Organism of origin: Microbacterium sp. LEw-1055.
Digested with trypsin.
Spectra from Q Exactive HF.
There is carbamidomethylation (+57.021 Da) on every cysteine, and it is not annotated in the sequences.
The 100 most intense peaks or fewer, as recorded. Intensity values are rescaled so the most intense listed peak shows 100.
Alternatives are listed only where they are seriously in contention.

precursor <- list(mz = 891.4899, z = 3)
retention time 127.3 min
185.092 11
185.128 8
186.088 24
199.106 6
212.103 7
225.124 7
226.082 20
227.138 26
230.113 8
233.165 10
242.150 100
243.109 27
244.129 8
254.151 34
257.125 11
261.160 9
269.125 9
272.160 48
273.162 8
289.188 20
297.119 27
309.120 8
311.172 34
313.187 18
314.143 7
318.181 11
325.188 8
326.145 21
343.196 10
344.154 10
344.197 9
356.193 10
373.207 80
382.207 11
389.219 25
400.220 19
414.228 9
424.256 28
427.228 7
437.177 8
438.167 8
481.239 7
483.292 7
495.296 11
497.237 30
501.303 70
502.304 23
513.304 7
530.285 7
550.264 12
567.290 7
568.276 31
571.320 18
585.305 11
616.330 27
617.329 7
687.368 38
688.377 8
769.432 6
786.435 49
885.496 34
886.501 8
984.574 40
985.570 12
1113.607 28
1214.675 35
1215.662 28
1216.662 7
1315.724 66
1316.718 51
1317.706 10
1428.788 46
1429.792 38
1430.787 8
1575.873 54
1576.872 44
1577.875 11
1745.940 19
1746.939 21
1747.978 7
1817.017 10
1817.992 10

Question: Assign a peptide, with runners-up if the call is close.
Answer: SALQNAASIAGLFLTTEVVVADKPEK (very high, 99%)

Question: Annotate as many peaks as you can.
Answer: y3 = 373.207 | y4 = 501.303 | y5 = 616.330 | y6 = 687.368 | y7 = 786.435 | y8 = 885.496 | y9 = 984.574 | y10 = 1113.607 | y11 = 1214.675 | y12 = 1315.724 | y13 = 1428.788 | y14 = 1575.873 | y16 = 1745.940 | y17 = 1817.017 | b3 = 272.160 | b4 = 400.220 | b6 = 585.305 | y4-18 = 483.292 | y4-18^2 = 242.150 | b3-18 = 254.151 | b4-18 = 382.207 | b5-17 = 497.237 | b6-18 = 567.290 | b6-17 = 568.276 | internal-AL = 185.128 | internal-NA = 186.088 | internal-AAS-18 = 212.103 | internal-AAS = 230.113 | internal-LF-28 = 233.165 | internal-QN = 243.109 | internal-DK = 244.129 | internal-NAA = 257.125 | internal-LF = 261.160 | internal-ALQ = 313.187 | internal-QNA = 314.143 | internal-GLF = 318.181 | internal-AASI = 343.196 | internal-NAAS = 344.154 | internal-LQN = 356.193 | internal-AGLF = 389.219 | internal-ALQN = 427.228 | b3 isotope = 273.162 | y4 isotope = 502.304 | y5 isotope = 617.329 | y6 isotope = 688.377 | y8 isotope = 886.501 | y9 isotope = 985.570 | y12 isotope = 1316.718 | y13 isotope = 1429.792 | y13 2nd isotope = 1430.787 | y14 isotope = 1576.872 | y14 2nd isotope = 1577.875 | y16 isotope = 1746.939

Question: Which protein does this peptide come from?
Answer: Chaperonin GroEL (groL1, A0A4Y3QIR6, Microbacterium testaceum), residues 500 to 525.

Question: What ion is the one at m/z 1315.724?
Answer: What appears at m/z 1315.724 is y12, namely the last 12 residues (TTEVVVADKPEK), charge 1+.

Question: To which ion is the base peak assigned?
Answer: Assignment for m/z 242.150: y4-18^2, i.e. the last 4 residues (KPEK), charge 2+ after loss of water.